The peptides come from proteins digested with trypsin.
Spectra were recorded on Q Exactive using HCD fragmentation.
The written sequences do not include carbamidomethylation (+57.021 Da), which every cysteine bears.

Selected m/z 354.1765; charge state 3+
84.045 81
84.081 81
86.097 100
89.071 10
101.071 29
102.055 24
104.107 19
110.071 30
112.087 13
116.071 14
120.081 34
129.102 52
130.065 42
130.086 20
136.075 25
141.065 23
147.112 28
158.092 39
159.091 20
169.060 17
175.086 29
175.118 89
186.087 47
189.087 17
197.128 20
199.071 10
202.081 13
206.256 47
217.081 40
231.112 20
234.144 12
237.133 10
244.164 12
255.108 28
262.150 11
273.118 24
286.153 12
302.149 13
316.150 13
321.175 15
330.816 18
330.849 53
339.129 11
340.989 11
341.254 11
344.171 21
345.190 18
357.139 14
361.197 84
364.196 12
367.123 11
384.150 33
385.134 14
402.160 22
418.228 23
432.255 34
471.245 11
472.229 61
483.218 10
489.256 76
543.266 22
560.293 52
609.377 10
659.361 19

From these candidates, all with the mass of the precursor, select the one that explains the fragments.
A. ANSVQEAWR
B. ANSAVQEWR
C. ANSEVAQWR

C
Matched b and y fragment ions: 4 for A, 4 for B and 8 for C.

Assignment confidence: 99%
Identified fragments:
84.045  Imm-E-H2O
101.071  Imm-Q
102.055  Imm-E
112.087  Imm-R-NH3
158.092  a2+
159.091  Imm-W
169.060  b2-NH3+
175.118  y1+
186.087  b2+
255.108  b3-H2O+
273.118  b3+
316.150  internal-SEV
344.171  y2-NH3+
361.197  y2+
384.150  b4-H2O+
385.134  b4-NH3+
402.160  b4+
471.245  y3-H2O+
472.229  y3-NH3+
483.218  b5-H2O+
489.256  y3+
543.266  y4-NH3+
560.293  y4+
659.361  y5+